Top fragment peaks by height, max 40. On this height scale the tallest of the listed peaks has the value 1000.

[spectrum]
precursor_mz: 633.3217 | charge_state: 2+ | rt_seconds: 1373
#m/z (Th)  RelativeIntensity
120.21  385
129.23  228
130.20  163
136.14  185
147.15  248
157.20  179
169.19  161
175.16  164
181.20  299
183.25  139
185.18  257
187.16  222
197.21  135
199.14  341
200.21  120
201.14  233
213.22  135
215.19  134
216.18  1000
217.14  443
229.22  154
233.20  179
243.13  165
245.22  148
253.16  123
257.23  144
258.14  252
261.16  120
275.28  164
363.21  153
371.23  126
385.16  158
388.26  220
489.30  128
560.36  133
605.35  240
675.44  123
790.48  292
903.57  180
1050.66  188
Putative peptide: SQFLDDATLQK
Estimated confidence: 0.99
Modifications: none
Calculated mass: 1264.6299 Da
Share of listed intensity explained: 50%
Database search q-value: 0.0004
Protein: Apolipophorins (LOC408961, A0A7M7SQ18)
Position in protein: 476-486
Precursor neutral mass: 1264.629 Da
Cleavage: one end was not made by the enzyme
Peaks accounted for: 120.21 (immonium F) | 129.23 (y1-H2O) | 147.15 (y1) | 199.14 (b2-NH3) | 216.18 (b2) | 257.23 (y2-H2O) | 258.14 (y2-NH3) | 275.28 (y2) | 363.21 (b3) | 371.23 (y3-NH3) | 388.26 (y3) | 489.30 (y4) | 560.36 (y5) | 675.44 (y6) | 790.48 (y7) | 903.57 (y8) | 1050.66 (y9)

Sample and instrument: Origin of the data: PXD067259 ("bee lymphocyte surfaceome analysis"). The sample is from Apis mellifera. Sample details: material: hemocytes; extract: cell-surface tryptic shaving peptides. For digestion, trypsin was used. Instrument = Orbitrap Exploris 240; fragmentation = HCD. Expect fragment mass errors of up to 0.5 m/z.